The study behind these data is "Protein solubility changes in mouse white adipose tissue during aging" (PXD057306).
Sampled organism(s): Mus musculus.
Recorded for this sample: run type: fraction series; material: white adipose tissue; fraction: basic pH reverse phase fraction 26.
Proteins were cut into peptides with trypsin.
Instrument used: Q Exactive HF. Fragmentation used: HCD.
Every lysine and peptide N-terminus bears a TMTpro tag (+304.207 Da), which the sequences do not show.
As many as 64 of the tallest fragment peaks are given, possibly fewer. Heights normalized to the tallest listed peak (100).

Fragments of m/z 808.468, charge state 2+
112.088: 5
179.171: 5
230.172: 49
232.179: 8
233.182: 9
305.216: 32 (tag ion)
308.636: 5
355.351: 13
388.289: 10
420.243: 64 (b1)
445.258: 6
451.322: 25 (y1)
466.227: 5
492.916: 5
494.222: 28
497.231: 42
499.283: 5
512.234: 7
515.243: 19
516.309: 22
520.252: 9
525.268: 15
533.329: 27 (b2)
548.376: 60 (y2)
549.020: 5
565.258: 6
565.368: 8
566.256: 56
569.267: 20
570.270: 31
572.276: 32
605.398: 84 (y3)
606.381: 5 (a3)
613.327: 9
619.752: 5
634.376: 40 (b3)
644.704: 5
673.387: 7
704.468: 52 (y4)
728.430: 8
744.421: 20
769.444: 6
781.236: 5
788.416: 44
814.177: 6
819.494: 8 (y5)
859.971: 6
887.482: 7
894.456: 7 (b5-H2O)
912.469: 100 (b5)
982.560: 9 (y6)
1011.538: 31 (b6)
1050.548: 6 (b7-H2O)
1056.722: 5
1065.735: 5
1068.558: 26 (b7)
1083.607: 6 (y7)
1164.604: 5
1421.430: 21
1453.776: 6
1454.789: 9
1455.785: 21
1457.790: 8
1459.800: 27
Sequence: DLTYDVGPK
Est. probability: 99%
Calculated mass: 1614.9114 Da | Explained intensity: 47% | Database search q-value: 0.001 | Protein: Cysteine-rich secretory protein 1 (Crisp1, Q03401) | Position in protein: 122-130 | Protein's organism: Mus musculus | Order not fixed by the main ion series: none